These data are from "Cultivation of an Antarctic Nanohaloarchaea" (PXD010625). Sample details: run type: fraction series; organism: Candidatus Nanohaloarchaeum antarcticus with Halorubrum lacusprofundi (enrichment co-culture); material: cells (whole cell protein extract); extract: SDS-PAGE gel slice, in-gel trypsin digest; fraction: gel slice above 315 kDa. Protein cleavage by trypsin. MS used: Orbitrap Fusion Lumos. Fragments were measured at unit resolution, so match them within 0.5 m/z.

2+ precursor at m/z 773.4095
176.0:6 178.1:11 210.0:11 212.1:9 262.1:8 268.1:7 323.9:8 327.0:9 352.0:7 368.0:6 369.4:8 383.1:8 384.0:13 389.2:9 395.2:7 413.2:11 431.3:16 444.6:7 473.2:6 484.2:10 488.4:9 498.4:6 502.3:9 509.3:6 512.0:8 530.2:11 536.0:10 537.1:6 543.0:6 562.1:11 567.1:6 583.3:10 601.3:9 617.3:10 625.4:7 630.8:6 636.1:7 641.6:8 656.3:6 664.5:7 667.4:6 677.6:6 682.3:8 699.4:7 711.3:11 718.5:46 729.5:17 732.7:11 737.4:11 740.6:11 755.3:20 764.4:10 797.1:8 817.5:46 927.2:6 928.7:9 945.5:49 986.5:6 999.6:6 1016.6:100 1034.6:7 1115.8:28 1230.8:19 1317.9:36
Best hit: EVSDVAQVTEVTIR
Conf.: 99%
Modified residues: none
Theoretical neutral mass: 1544.8046 Da
Precursor error: -0.1 ppm
Order not fixed by the main ion series: E1-V2, T12-R14
Annotated peaks:
389.2 → y3
413.2 → b4-H2O
431.3 → b4
488.4 → y4
502.3 → a5
530.2 → b5
583.3 → b6-H2O
601.3 → b6
617.3 → y5
711.3 → b7-H2O
718.5 → y6
729.5 → b7
764.4 → precursor-H2O^2+
817.5 → y7
945.5 → y8
999.6 → y9-NH3
1016.6 → y9
1115.8 → y10
1230.8 → y11
1317.9 → y12